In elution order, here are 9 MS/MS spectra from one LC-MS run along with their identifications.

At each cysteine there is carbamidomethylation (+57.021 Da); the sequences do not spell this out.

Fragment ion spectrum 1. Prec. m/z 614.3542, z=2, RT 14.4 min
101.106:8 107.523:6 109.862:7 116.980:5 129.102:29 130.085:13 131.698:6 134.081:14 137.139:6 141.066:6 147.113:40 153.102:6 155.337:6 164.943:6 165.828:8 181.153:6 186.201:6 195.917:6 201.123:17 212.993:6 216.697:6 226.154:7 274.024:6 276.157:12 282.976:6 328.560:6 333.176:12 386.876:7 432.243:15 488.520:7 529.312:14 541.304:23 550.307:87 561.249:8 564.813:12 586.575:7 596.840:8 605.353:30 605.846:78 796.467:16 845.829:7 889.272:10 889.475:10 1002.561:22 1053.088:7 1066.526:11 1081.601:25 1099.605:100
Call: KPLTRAEVGEK (high)
Chemical formula: C53H94N16O17
Error: -3.6 ppm
Precursor neutral mass: 1226.694 Da
Stretches of unproven order: T4-E7
Matched peaks: 101.106 a1+, 129.102 y1-H2O+, 130.085 y1-NH3+, 147.113 y1+, 226.154 b2+, 276.157 y2+, 333.176 y3+, 432.243 y4+, 541.304 b10++, 550.307 y10++, 605.353 p-H2O++, 605.846 p-NH3++, 796.467 b7+, 889.475 y8+, 1002.561 y9+, 1081.601 b10+, 1099.605 y10+

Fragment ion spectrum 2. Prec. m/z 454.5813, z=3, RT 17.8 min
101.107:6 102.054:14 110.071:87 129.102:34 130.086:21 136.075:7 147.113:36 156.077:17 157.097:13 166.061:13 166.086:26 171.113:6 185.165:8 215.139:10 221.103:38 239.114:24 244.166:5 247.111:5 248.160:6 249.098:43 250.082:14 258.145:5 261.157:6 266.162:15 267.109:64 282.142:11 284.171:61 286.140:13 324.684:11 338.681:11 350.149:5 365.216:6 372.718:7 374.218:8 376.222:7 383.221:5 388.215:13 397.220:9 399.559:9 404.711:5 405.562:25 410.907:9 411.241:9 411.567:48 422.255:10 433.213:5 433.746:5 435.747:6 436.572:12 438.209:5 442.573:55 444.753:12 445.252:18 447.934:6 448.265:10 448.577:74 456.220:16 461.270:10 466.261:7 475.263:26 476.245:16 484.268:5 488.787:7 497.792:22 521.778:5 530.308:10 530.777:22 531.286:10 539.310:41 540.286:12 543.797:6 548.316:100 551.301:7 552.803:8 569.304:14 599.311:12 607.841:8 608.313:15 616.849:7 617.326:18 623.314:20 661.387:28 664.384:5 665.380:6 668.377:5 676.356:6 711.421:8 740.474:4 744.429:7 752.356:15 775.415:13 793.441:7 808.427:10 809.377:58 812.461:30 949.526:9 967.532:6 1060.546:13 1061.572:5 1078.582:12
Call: EHTGRLVIGDHK (high)
Chemical formula: C58H96N20O18
Error: +0.7 ppm
Precursor neutral mass: 1360.722 Da
Stretches of unproven order: G4-L6, G9-D10
Matched peaks: 101.107 immonium K, 102.054 a1+, 110.071 immonium H, 129.102 y1-H2O+, 130.086 y1-NH3+, 147.113 y1+, 171.113 int. IG, 239.114 a2+, 249.098 b2-H2O+, 266.162 y2-H2O+, 267.109 b2+, 284.171 y2+, 286.140 int. IGD, 338.681 b6-H2O++, 350.149 b3-H2O+, 388.215 b7-H2O++, 397.220 b7++, 411.567 y11+++, 438.209 y4-H2O+, 444.753 b8-H2O++, 445.252 b8-NH3++, 448.577 p-H2O+++, 456.220 y4+, 488.787 y9-H2O++, 497.792 y9++, 530.777 b10-H2O++, 539.310 y10-H2O++, 548.316 y10++, 569.304 y5+, 599.311 b11-H2O++, 607.841 y11-H2O++, 608.313 b11++, 616.849 y11++, 668.377 y6+, 676.356 b6-H2O+, 775.415 b7-H2O+, 1060.546 b10-H2O+

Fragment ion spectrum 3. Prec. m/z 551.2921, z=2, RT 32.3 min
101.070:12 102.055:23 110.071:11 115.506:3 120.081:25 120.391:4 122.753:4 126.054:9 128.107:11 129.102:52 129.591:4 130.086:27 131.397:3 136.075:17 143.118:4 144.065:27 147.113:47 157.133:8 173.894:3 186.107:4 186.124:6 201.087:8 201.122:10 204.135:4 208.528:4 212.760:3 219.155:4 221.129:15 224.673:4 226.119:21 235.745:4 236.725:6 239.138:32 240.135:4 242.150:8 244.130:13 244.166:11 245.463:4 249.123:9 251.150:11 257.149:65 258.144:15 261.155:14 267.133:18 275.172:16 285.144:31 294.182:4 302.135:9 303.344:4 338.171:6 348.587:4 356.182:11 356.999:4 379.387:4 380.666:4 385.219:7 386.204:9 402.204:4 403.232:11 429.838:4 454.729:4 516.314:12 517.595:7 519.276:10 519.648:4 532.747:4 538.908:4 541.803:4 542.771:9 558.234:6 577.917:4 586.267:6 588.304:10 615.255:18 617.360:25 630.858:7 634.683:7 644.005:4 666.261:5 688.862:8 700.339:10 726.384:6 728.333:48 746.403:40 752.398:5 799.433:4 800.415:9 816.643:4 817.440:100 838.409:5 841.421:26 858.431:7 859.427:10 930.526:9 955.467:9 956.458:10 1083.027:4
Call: (+42.01)-ELAETLQQK (high)
Chemical formula: C47H80N12O18
Error: -1.5 ppm
Precursor neutral mass: 1100.570 Da
Stretches of unproven order: none
Matched peaks: 101.070 immonium Q, 102.055 immonium E, 129.102 y1-H2O+, 130.086 y1-NH3+, 144.065 a1+, 147.113 y1+, 201.087 int. AE, 242.150 int. LQ, 257.149 a2+, 258.144 y2-NH3+, 267.133 b2-H2O+, 275.172 y2+, 285.144 b2+, 302.135 int. AET, 338.171 b3-H2O+, 356.182 b3+, 385.219 y3-H2O+, 386.204 y3-NH3+, 403.232 y3+, 516.314 y4+, 586.267 b5+, 617.360 y5+, 746.403 y6+, 799.433 y7-H2O+, 800.415 y7-NH3+, 817.440 y7+, 930.526 y8+, 955.467 b8+

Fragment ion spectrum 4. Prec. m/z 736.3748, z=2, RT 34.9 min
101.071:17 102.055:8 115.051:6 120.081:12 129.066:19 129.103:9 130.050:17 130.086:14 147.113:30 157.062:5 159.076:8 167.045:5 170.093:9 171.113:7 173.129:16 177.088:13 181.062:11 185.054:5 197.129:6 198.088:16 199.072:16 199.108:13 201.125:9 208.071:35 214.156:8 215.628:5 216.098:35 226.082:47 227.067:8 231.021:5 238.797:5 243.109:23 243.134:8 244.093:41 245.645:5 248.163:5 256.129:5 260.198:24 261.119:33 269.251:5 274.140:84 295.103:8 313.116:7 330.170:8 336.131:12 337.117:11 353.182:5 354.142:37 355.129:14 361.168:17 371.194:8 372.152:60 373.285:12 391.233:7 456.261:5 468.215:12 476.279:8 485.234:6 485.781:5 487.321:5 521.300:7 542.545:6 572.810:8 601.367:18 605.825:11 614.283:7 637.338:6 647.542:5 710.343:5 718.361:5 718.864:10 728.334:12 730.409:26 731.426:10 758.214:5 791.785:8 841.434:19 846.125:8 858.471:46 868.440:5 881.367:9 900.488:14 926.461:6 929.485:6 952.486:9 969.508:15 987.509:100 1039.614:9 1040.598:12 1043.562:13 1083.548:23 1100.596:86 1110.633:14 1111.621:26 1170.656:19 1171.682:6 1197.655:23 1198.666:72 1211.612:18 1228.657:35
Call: (+42.01)-NSQLEQENNLLK (high)
Chemical formula: C61H102N18O24
Error: +2.5 ppm
Precursor neutral mass: 1470.735 Da
Stretches of unproven order: none
Matched peaks: 101.071 immonium Q, 102.055 immonium E, 129.066 a1+, 129.103 y1-H2O+, 130.086 y1-NH3+, 147.113 y1+, 157.062 b1+, 216.098 a2+, 226.082 b2-H2O+, 227.067 b2-NH3+, 243.134 int. LE, 244.093 b2+, 260.198 y2+, 353.182 int. QLE-H2O, 354.142 b3-H2O+, 355.129 b3-NH3+, 371.194 int. QLE, 372.152 b3+, 373.285 y3+, 468.215 b4-NH3+, 485.234 b4+, 487.321 y4+, 601.367 y5+, 605.825 y10-H2O++, 614.283 b5+, 730.409 y6+, 841.434 y7-NH3+, 858.471 y7+, 969.508 y8-H2O+, 987.509 y8+, 1100.596 y9+, 1211.612 y10-NH3+, 1228.657 y10+

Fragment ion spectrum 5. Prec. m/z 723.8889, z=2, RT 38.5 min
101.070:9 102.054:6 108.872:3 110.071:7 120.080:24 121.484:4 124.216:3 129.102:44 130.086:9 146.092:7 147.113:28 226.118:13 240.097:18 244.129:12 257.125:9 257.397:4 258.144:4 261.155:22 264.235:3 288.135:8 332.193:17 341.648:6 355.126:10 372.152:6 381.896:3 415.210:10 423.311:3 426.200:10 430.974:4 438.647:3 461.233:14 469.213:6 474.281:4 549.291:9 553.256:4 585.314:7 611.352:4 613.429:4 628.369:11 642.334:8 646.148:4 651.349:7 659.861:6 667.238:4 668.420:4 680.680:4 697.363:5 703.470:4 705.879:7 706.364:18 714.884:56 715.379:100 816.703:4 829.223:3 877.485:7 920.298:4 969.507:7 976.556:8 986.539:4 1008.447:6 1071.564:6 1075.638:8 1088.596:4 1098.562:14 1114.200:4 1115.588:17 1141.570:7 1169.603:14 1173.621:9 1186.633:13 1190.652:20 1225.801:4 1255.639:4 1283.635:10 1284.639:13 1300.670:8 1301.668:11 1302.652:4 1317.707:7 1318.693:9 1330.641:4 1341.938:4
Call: QQDVVRFLEANK (high)
Chemical formula: C63H103N19O20
Error: +0.4 ppm
Precursor neutral mass: 1445.763 Da
Stretches of unproven order: R6-L8
Matched peaks: 101.070 a1+, 102.054 immonium E, 120.080 immonium F, 129.102 y1-H2O+, 130.086 y1-NH3+, 147.113 y1+, 240.097 b2-NH3+, 244.129 y2-NH3+, 257.125 b2+, 261.155 y2+, 332.193 y3+, 355.126 b3-NH3+, 372.152 b3+, 461.233 y4+, 549.291 b9-H2O++, 553.256 b5-NH3+, 642.334 b11-NH3++, 651.349 y11-NH3++, 659.861 y11++, 714.884 p-H2O++, 715.379 p-NH3++, 877.485 y7+, 969.507 b8-NH3+, 976.556 y8+, 986.539 b8+, 1075.638 y9+, 1098.562 b9-NH3+, 1115.588 b9+, 1169.603 b10-NH3+, 1173.621 y10-NH3+, 1186.633 b10+, 1190.652 y10+, 1283.635 b11-NH3+, 1284.639 b11-NH3+ isotope, 1300.670 b11+, 1301.668 y11-NH3+, 1318.693 y11+

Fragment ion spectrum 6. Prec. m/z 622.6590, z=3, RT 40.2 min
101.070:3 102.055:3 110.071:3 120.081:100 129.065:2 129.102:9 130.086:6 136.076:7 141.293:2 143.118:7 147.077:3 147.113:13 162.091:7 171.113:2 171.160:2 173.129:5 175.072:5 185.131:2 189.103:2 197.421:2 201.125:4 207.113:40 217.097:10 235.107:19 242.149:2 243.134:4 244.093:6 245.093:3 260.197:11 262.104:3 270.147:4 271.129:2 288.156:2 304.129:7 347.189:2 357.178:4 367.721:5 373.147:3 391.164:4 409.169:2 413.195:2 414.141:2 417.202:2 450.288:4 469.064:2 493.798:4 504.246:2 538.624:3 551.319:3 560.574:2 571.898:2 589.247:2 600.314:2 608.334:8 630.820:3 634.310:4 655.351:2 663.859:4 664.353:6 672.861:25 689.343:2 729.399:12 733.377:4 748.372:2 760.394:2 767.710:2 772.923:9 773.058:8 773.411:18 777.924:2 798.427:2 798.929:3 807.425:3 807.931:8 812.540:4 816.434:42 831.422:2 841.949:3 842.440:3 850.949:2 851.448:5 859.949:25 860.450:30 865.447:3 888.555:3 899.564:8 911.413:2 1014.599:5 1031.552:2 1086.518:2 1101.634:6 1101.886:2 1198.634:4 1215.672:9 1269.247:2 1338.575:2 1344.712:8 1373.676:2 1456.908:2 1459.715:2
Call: FSSSIENSDSPVRSILK (high)
Chemical formula: C80H132N22O29
Error: +1.1 ppm
Precursor neutral mass: 1864.955 Da
Stretches of unproven order: P11-I15
Matched peaks: 102.055 immonium E, 120.081 immonium F, 129.102 y1-H2O+, 130.086 y1-NH3+, 147.077 int. SS-CO, 147.113 y1+, 173.129 int. SI-CO, 175.072 int. SS, 201.125 int. SI, 207.113 a2+, 217.097 b2-H2O+, 235.107 b2+, 243.134 int. IE, 244.093 int. EN, 260.197 y2+, 262.104 int. SSS, 270.147 int. SSI-H2O, 288.156 int. SSI, 304.129 b3-H2O+, 357.178 int. IEN, 391.164 b4-H2O+, 409.169 b4+, 450.288 y8++, 504.246 b5-H2O+, 551.319 y10++, 608.334 y11++, 663.859 y12-H2O++, 664.353 y12-NH3++, 672.861 y12++, 729.399 y13++, 772.923 y14++, 807.425 y15-H2O++, 807.931 y15-NH3++, 812.540 y7+, 816.434 y15++, 850.949 y16-H2O++, 851.448 y16-NH3++, 859.949 y16++, 860.450 y16++ isotope, 899.564 y8+, 1014.599 y9+, 1101.634 y10+, 1198.634 y11-NH3+, 1215.672 y11+, 1344.712 y12+

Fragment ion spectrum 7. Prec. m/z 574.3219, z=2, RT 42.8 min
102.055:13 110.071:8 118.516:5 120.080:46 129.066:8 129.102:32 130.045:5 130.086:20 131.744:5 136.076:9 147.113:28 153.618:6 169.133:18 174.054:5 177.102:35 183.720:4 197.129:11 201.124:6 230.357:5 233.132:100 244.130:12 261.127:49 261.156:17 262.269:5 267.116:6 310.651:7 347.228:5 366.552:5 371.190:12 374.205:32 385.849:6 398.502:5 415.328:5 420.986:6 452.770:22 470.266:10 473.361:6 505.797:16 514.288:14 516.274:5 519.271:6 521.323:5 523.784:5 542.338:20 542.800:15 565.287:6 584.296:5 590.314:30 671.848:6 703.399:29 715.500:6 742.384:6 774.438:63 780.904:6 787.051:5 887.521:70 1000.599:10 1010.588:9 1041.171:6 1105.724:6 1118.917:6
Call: M(+15.99)LLAISELNK (high)
Chemical formula: C50H90N12O16S
Error: -2.3 ppm
Precursor neutral mass: 1146.629 Da
Stretches of unproven order: S6-L8
Matched peaks: 102.055 immonium E, 129.102 y1-H2O+, 130.086 y1-NH3+, 147.113 y1+, 197.129 b2-CH4SO+, 201.124 int. IS, 233.132 a2+, 244.130 y2-NH3+, 261.127 b2+, 261.156 y2+, 374.205 b3+, 590.314 y5+, 703.399 y6+, 774.438 y7+, 887.521 y8+, 1000.599 y9+

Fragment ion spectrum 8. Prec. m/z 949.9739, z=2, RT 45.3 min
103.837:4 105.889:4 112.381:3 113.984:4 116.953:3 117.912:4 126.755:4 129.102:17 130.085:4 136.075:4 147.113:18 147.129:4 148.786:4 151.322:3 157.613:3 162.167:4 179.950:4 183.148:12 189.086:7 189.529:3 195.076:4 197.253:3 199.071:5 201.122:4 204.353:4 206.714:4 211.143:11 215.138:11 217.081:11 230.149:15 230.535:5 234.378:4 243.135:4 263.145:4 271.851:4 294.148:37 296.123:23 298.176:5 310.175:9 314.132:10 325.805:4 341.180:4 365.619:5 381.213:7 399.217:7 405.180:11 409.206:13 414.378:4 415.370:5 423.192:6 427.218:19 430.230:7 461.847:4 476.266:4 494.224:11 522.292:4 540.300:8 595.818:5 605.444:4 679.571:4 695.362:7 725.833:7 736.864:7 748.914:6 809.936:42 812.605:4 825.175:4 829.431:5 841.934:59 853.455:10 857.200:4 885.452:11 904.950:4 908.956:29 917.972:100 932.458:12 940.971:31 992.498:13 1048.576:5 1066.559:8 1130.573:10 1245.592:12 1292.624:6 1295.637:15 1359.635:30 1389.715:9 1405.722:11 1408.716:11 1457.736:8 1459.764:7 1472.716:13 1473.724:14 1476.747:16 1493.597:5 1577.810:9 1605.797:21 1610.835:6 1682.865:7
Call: ESPLLNDYRGFLAEM(+15.99)K (high)
Chemical formula: C84H131N21O27S
Error: +4.7 ppm
Precursor neutral mass: 1897.933 Da
Stretches of unproven order: Y8-F11
Matched peaks: 129.102 y1-H2O+, 130.085 y1-NH3+, 136.075 immonium Y, 147.113 y1+, 183.148 int. PL-CO, 189.086 a2+, 199.071 b2-H2O+, 211.143 int. PL, 217.081 b2+, 230.149 y2-CH4SO+, 294.148 y2+, 296.123 b3-H2O+, 298.176 int. SPL, 314.132 b3+, 405.180 y3-H2O+, 409.206 b4-H2O+, 423.192 y3+, 427.218 b4+, 430.230 y4-CH4SO+, 494.224 y4+, 522.292 b5-H2O+, 540.300 b5+, 736.864 y12++, 809.936 y14-CH4SO++, 841.934 y14++, 885.452 y15++, 917.972 p-CH4SO++, 940.971 p-H2O++, 1130.573 y9+, 1245.592 y10+, 1292.624 b11+, 1295.637 y11-CH4SO+, 1359.635 y11+, 1405.722 b12+, 1408.716 y12-CH4SO+, 1472.716 y12+, 1473.724 y12+ isotope, 1476.747 b13+, 1605.797 b14+, 1682.865 y14+

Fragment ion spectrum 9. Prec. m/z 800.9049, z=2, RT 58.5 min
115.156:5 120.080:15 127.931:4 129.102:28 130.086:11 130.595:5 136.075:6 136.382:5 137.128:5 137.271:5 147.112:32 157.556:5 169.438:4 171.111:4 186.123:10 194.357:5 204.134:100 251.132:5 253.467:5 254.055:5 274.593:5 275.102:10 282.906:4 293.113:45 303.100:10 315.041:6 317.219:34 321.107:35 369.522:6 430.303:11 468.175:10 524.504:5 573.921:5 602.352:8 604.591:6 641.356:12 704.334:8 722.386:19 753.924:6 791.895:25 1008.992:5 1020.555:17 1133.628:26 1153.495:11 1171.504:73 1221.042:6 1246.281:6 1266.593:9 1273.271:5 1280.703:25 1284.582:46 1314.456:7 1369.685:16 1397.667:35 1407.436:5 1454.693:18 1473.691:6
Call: (+42.01)-DYFLFRDGDILGK (high)
Chemical formula: C75H109N17O22
Error: +1.2 ppm
Precursor neutral mass: 1599.795 Da
Stretches of unproven order: F5-D7, G8-D9
Matched peaks: 120.080 immonium F, 129.102 y1-H2O+, 130.086 y1-NH3+, 136.075 immonium Y, 147.112 y1+, 171.111 int. LG, 186.123 y2-H2O+, 204.134 y2+, 293.113 a2+, 303.100 b2-H2O+, 317.219 y3+, 321.107 b2+, 430.303 y4+, 468.175 b3+, 602.352 y6+, 722.386 y12++, 791.895 p-H2O++, 1020.555 y9+, 1133.628 y10+, 1153.495 b9-H2O+, 1171.504 b9+, 1266.593 b10-H2O+, 1280.703 y11+, 1284.582 b10+, 1369.685 a11+, 1397.667 b11+, 1454.693 b12+

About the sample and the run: Derived from Homo sapiens. Protease used: trypsin. The data were collected using HCD fragmentation.